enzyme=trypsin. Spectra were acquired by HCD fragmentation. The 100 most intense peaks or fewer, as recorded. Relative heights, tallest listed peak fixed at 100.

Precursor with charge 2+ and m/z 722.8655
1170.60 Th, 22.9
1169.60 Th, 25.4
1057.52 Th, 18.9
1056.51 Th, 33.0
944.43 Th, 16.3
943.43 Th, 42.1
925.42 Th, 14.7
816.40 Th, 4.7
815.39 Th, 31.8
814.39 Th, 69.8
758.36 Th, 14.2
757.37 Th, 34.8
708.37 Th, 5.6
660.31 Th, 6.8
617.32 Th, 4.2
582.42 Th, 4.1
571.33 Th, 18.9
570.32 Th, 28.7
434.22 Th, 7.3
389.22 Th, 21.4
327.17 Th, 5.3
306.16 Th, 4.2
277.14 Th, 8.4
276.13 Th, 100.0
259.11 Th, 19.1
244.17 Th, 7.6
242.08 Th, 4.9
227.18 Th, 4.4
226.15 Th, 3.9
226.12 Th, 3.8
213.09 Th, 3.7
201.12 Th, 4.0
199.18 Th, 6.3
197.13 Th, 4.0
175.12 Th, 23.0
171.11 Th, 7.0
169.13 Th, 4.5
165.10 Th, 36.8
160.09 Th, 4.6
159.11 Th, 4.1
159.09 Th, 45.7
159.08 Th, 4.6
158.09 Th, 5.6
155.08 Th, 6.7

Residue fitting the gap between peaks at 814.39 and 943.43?
The spacing of 129.04 matches glutamate (E), whose residue mass is 129.04.

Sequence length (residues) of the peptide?
A total of 13 residues.

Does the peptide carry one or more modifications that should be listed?
No modifications to list.

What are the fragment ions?
155.08 int(GP), 158.09 y1-NH3, 175.12 y1, 199.18 int(LL-CO), 227.18 int(LL), 259.11 b2-NH3, 276.13 b2, 277.14 b2 isotope, 389.22 b3, 434.22 y4, 660.31 y6, 757.37 y7, 814.39 y8, 815.39 y8 isotope, 816.40 y8 2nd isotope, 925.42 y9-H2O, 943.43 y9, 944.43 y9 isotope, 1056.51 y10, 1057.52 y10 isotope, 1169.60 y11, 1170.60 y11 isotope

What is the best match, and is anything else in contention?
FQLLEGPPEAMGR, 0.99

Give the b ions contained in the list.
b2 and b3.